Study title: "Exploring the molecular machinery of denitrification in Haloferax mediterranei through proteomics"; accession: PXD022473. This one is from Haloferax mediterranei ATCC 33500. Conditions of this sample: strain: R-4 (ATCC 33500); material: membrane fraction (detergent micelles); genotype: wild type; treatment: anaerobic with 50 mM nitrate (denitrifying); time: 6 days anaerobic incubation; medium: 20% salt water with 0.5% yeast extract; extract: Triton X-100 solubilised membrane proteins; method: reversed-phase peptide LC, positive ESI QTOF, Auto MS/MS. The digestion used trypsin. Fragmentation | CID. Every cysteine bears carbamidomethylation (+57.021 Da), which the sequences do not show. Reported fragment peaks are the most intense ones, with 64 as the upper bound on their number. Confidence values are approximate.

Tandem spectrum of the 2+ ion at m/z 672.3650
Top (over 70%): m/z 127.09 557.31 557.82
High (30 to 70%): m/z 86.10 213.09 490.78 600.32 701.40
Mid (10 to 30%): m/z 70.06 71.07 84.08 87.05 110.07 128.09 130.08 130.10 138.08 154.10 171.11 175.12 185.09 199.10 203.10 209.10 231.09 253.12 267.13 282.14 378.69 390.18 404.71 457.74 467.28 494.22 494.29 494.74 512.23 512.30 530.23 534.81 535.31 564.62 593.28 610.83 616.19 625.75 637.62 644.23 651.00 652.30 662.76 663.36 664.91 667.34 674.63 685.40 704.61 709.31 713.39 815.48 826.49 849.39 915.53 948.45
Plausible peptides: {"ETPTTIVVLHAY": "70%", "something else": "30%"}
Annotated peaks:
  253.12 y2
  390.18 y3
  701.40 y6
  915.53 y8
  557.31 y10^2+
  231.09 b2
  213.09 b2-18
  512.23 b5-18
  203.10 a2
  663.36 p-18^2+
  70.06 imm(P)
  86.10 imm(L/I)
  110.07 imm(H)
  557.82 y10^2+ M+1